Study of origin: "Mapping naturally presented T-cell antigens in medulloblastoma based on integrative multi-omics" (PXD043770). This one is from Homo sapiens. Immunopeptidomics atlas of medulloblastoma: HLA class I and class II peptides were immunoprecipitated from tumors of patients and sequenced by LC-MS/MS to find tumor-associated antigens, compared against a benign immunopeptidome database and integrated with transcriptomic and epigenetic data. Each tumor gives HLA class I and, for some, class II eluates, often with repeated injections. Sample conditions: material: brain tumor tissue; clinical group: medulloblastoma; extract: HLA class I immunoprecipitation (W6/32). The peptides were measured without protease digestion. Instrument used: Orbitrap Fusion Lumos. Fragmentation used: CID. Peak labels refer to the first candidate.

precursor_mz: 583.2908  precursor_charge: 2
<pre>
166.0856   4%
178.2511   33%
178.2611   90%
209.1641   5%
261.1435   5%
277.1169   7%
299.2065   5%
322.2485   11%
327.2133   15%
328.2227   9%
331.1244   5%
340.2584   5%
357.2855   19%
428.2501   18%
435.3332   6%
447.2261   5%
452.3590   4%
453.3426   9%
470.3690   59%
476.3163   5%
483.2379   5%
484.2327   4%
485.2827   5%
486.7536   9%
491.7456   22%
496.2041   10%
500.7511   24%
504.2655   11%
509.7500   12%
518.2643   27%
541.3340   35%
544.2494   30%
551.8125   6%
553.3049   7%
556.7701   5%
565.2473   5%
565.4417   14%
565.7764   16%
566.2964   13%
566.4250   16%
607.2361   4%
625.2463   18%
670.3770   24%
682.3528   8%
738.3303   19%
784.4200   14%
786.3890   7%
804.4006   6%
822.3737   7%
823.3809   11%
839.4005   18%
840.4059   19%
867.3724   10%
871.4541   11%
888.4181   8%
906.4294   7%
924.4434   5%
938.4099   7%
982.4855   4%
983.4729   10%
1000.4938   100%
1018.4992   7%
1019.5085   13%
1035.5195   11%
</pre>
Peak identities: 166.0856 [y1] | 496.2041 [y4] | 625.2463 [y5] | 738.3303 [y6] | 867.3724 [y7] | 938.4099 [y8] | 299.2065 [b3] | 428.2501 [b4] | 541.3340 [b5] | 670.3770 [b6] | 784.4200 [b7] | 871.4541 [b8] | 1000.4938 [b9] | 500.7511 [b9++] | 277.1169 [y2-H2O] | 607.2361 [y5-H2O] | 982.4855 [b9-H2O] | 983.4729 [b9-NH3] | 491.7456 [b9-H2O++] | 331.1244 [int ENS]
ID: KVAELENSEF, secure, 99%
Theoretical neutral mass: 1164.5663 Da; Mass error: +0.7 ppm; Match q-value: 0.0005; Protein: Lymphocyte function-associated antigen 3 (CD58, P19256); Taxon: Homo sapiens